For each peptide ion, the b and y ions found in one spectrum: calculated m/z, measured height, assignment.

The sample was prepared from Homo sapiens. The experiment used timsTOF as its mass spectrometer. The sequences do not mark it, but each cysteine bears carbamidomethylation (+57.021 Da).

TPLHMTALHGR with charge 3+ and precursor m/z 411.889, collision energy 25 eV
  290.65:33 b5²⁺
  369.20:53 y3
  393.21:56 y7²⁺
  449.25:40 b4
  461.74:100 y8²⁺
  482.28:35 y4
  501.76:45 b9²⁺
  518.28:65 y9²⁺
  553.32:33 y5
  566.81:79 y10²⁺
  580.29:58 b5
  654.37:92 y6
  681.34:20 b6
  752.38:30 b7
  785.41:62 y7
  865.46:30 b8
  922.47:40 y8
  1035.55:57 y9

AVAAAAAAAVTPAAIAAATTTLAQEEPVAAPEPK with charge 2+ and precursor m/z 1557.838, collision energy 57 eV
  455.26:39 b6
  470.26:88 y4
  526.30:58 b7
  541.30:100 y5
  597.34:52 b8
  612.34:73 y6
  668.37:57 b9
  767.44:56 b10
  808.46:77 y8
  868.49:95 b11
  937.50:37 y9
  965.54:36 b12
  1036.58:36 b13
  1066.54:23 y10
  1107.62:38 b14
  1194.60:23 y11
  1265.64:22 y12
  1291.74:48 b16
  1362.77:24 b17
  1378.72:21 y13
  1433.81:33 b18
  1479.77:30 y14
  1580.82:42 y15

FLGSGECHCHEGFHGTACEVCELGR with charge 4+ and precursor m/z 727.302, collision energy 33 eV
  261.16:47 b2
  317.65:42 y5²⁺
  318.18:15 b3
  345.22:100 y3
  367.19:62 y6²⁺
  474.27:54 y4
  634.30:46 y5
  657.75:74 b11²⁺
  686.26:79 b12²⁺
  694.81:40 y12²⁺
  733.37:41 y6
  768.34:61 y13²⁺
  861.37:34 y15²⁺
  862.41:19 y7
  942.88:35 b17²⁺
  1009.92:32 y17²⁺
  1022.44:20 y8
  1022.90:74 b18²⁺
  1078.45:55 y18²⁺
  1087.42:70 b19²⁺
  1093.48:49 y9
  1136.95:28 b20²⁺
  1194.52:43 y10
  1251.55:24 y11
  1281.49:24 b22²⁺

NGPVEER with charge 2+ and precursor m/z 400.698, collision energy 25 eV
  269.12:28 b3
  304.16:64 y2
  368.19:100 b4
  433.20:52 y3
  497.24:78 b5
  626.28:71 b6
  686.35:32 y6

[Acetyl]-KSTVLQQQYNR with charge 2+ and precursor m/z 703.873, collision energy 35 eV
  359.19:27 b3
  452.23:88 y3
  458.26:82 b4
  571.34:100 b5
  580.28:44 y4
  699.40:33 b6
  708.34:79 y5
  827.46:46 b7
  836.40:35 y6
  949.48:63 y7
  955.52:39 b8
  1048.55:35 y8
  1149.60:36 y9
  1232.63:50 b10
  1236.63:55 y10

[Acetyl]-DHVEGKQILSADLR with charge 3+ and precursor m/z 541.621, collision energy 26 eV
  288.20:72 y2
  394.24:100 y7²⁺
  403.23:49 y3
  418.70:75 b7²⁺
  561.30:53 y5
  674.38:98 y6
  787.47:38 y7
  836.39:27 b7

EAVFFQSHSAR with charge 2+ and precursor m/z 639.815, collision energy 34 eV
  246.16:54 y2
  300.16:41 b3
  333.19:62 y3
  470.25:50 y4
  557.28:100 y5
  594.29:39 b5
  685.34:46 y6
  809.38:48 b7
  832.41:100 y7
  979.47:42 y8
  1033.47:30 b9
  1078.54:22 y9
  1149.58:18 y10

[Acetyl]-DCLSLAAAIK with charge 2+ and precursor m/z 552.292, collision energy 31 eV
  331.23:42 y3
  473.31:44 y5
  518.19:66 b4
  586.39:100 y6
  631.28:32 b5
  844.39:18 b8

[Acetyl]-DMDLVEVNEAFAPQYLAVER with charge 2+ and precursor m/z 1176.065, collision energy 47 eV
  403.23:80 y3
  404.11:100 b3
  474.27:45 y4
  517.20:31 b4
  587.35:46 y5
  616.26:40 b5
  745.31:62 b6
  750.41:77 y6
  844.38:65 b7
  878.47:52 y7
  975.53:37 y8
  1046.56:67 y9
  1087.46:52 b9
  1158.50:57 b10
  1264.67:40 y11
  1305.57:52 b11
  1376.60:31 b12
  1507.75:30 y13

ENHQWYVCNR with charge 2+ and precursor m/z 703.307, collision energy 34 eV
  381.15:100 b3
  449.19:17 y3
  509.21:42 b4
  548.26:40 y4
  695.29:44 b5
  711.32:34 y5
  858.35:24 b6
  897.40:54 y6
  957.42:37 b7
  1025.46:18 y7
  1162.52:34 y8

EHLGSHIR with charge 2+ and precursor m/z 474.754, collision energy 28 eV
  267.11:69 b2
  380.19:24 b3
  425.26:15 y3
  512.29:27 y4
  569.32:84 y5
  661.31:16 b6
  682.40:100 y6
  819.46:20 y7